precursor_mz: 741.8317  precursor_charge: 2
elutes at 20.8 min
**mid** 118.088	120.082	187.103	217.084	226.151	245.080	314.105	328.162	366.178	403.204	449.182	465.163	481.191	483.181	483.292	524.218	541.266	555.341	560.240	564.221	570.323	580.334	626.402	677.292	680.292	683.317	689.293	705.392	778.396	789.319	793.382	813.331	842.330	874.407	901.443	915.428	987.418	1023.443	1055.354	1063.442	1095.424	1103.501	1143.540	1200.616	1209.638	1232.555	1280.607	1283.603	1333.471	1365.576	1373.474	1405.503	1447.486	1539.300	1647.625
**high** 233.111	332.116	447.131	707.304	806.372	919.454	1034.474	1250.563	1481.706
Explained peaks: 118.088 y1 +V, 233.111 y2 +D, 449.182 y4 +SE, 564.221 y5 +D, 677.292 y6 +L, 1280.607 y11, 465.163 b4, 707.304 b6 +KN, 806.372 b7 +V, 919.454 b8 +L, 1034.474 b9 +D, 1250.563 b11 +SE, 1365.576 b12 +D, 689.293 b6-H2O, 901.443 b8-H2O, 1103.501 b10-H2O, 1232.555 b11-H2O, 217.084 int(SE), 245.080 int(ED), 120.082 F immonium
Proposed peptides:
* DSFDKNVLDSEDV, 99%
Modified residues: none
Calculated mass: 1481.6522 Da
Mass error: -2.2 ppm
Share of listed intensity explained: 43%
Bonds covered: 8 of 12
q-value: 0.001
Protein: Protein disulfide-isomerase A6 (PDIA6, Q15084)
Species: Homo sapiens
Residues whose order the peaks leave open: D1-S2, F3-D4, K5-N6, S10-E11

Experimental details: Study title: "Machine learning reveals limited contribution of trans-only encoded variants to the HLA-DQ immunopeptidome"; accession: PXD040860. Species sampled: Homo sapiens. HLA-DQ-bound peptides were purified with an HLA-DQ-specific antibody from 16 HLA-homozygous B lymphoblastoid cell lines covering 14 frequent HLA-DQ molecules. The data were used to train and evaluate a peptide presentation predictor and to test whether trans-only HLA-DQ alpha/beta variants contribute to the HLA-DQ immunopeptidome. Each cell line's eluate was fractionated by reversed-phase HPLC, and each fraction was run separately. Recorded for this sample: run type: fraction series; strain: IHW09084; material: HLA-homozygous B lymphoblastoid cells; medium: RPMI with 15% fetal bovine serum and sodium pyruvate; extract: HLA-DQ-bound peptides (SPVL3 antibody affinity eluate); fraction: RP-HPLC fraction 20. No protease was added before measurement. Measured on TripleTOF 5600.